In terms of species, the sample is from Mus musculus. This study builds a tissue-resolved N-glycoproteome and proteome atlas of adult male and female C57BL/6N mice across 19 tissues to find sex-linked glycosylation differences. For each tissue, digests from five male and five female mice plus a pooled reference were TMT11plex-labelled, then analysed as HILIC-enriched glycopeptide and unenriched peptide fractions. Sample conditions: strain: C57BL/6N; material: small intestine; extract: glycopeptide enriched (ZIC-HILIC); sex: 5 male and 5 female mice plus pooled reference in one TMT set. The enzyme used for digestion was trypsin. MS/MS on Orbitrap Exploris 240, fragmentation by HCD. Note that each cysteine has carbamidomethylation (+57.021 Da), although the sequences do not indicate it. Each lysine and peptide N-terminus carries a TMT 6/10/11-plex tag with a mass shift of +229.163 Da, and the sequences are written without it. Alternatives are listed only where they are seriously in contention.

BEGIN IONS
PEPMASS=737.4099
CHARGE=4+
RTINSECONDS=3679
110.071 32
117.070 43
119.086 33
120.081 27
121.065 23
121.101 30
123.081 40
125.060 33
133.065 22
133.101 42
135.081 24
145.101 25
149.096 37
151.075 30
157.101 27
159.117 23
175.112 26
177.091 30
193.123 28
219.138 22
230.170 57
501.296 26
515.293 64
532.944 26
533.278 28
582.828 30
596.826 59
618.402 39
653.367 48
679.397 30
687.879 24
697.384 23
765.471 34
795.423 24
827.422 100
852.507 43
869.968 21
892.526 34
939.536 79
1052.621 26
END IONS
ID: LGHNQLHYLSM[Oxidation]GGLQISSFKLE
Match confidence: high, 99%
Precursor error: +9.0 ppm
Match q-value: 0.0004
Species: Mus musculus
Precursor neutral mass: 2945.610 Da
Explained peaks: {"110.071": "Imm-H", "120.081": "Imm-F", "230.170": "whole tag", "515.293": "b7++", "532.944": "b12+++", "533.278": "b12+++ M+1", "596.826": "b8++", "618.402": "y3", "653.367": "b9++", "679.397": "internal SSFK", "687.879": "b10-H2O++", "765.471": "y4", "827.422": "b13++", "852.507": "y5", "892.526": "b6", "939.536": "y6", "1052.621": "y7"}